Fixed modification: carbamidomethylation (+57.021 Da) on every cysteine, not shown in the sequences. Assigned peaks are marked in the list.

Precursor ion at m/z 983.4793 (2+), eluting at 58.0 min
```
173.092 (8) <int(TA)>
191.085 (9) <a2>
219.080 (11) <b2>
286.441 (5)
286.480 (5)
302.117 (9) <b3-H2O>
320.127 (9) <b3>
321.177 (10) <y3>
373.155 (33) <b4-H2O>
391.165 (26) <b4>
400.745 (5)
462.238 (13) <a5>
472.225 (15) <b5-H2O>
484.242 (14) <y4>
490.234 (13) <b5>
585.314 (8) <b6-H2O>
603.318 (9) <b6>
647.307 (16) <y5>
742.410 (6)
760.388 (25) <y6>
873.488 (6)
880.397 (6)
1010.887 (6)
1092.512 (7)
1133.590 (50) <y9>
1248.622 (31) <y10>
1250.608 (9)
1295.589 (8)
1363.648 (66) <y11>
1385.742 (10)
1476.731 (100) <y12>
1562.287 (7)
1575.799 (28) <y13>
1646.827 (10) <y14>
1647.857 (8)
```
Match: SMTAVLDDPYILYYSSK (99%)
Formula: C90H136N18O29S | Theoretical neutral mass: 1964.9441 Da | Mass error: -0.0 ppm | From protein: Chaperonin GroEL (groL2, A0A0D8FWT3) | Taxon: Ferrimicrobium acidiphilum | Termini: one end was not made by the enzyme | Residues the ladder does not order: S1-M2, P9-I11, S15-K17

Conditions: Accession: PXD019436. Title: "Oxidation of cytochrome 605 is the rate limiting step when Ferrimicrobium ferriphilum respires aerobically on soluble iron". Sample source (organism): Ferrimicrobium acidiphilum DSM 19497. Experimental condition: strain: DSM 19497; material: cells. Protease: trypsin. MS instrument: Orbitrap Fusion | fragmentation: HCD.